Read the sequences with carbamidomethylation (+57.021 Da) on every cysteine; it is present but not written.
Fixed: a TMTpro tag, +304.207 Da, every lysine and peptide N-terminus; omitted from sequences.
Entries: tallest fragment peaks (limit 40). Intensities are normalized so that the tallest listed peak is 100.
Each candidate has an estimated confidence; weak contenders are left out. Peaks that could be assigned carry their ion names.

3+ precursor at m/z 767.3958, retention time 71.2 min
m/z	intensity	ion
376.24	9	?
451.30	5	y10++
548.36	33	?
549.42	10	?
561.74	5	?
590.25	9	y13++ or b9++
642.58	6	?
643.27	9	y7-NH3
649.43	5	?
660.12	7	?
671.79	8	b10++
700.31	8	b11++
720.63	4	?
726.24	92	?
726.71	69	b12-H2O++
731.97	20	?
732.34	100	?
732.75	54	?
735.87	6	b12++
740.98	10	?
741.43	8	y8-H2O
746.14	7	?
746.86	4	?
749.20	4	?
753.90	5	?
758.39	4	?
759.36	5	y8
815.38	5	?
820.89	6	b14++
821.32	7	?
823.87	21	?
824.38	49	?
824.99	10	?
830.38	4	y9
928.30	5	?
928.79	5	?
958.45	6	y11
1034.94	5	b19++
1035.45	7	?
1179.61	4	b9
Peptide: LIGCGVM(+15.99)AGYGAAVNTGGVGR [0.90]
Modified residues: oxidation on M7 | Molecular formula: C91[13C]7H163N27[15N]2O30S2 | Theoretical neutral mass: 2299.1738 Da | Mass error: -3.6 ppm | Matched intensity: 24% | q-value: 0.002 | Source protein: Formaldehyde dehydrogenase MscR, NAD/mycothiol-dependent / S-nitrosomycothiol reductase MscR (KY5_1139, A0A291Q3T2) | Species: Streptomyces formicae | Neutral mass: 2299.166 Da | Termini: one end was not made by the enzyme | Stretches of unproven order: L1-G9, N15-V19, G20-R21

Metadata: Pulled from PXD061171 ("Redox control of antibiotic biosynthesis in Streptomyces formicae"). Sample from Streptomyces formicae. Conditions of this sample: material: whole-cell biomass; medium: SFM agar; time: 5 days growth. Digestion enzyme: trypsin. Instrument: Orbitrap Eclipse; fragmentation: CID. Fragment m/z values are accurate only to about 0.5.